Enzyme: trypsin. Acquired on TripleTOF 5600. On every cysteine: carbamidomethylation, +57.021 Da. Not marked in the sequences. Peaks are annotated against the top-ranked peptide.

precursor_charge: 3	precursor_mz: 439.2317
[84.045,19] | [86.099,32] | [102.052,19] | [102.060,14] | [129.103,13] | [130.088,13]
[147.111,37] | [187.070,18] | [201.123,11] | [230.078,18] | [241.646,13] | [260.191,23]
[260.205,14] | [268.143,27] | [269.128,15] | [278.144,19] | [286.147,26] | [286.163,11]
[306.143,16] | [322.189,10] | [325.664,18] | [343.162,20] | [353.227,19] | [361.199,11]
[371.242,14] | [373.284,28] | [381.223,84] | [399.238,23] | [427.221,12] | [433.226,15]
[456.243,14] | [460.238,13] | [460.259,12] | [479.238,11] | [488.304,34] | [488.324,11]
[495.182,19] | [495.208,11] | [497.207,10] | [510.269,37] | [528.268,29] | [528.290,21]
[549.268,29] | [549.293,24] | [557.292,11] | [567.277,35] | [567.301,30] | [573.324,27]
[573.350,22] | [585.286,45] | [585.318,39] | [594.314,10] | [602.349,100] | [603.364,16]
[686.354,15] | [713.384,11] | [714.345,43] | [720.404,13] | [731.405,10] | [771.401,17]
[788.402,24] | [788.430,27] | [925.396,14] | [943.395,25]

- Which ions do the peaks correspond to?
  147.111 [y1 +K] | 260.191 [y2 +L] | 373.284 [y3 +L] | 488.304 [y4 +D] | 602.349 [y5 +N] | 731.405 [y6 +E] | 788.402 [y7 +G] | 286.147 [b2 +ER] | 399.238 [b3 +L] | 528.268 [b4 +E] | 714.345 [b6 +GE] | 943.395 [b8 +ND] | 585.286 [b10++ +LL] | 130.088 [y1-NH3] | 585.318 [y5-NH3] | 713.384 [y6-H2O] | 771.401 [y7-NH3] | 268.143 [b2-H2O] | 269.128 [b2-NH3] | 381.223 [b3-H2O] | 510.269 [b4-H2O] | 567.277 [b5-H2O] | 925.396 [b8-H2O] | 102.052 [a1] | 371.242 [a3] | 433.226 [p-H2O+++] | 187.070 [internal EG] | 456.243 [internal NDLL] | 86.099 [immonium L/I]

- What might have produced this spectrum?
  ERLEGENDLLK
Confidence in the match: 99%
Close rivals: n/a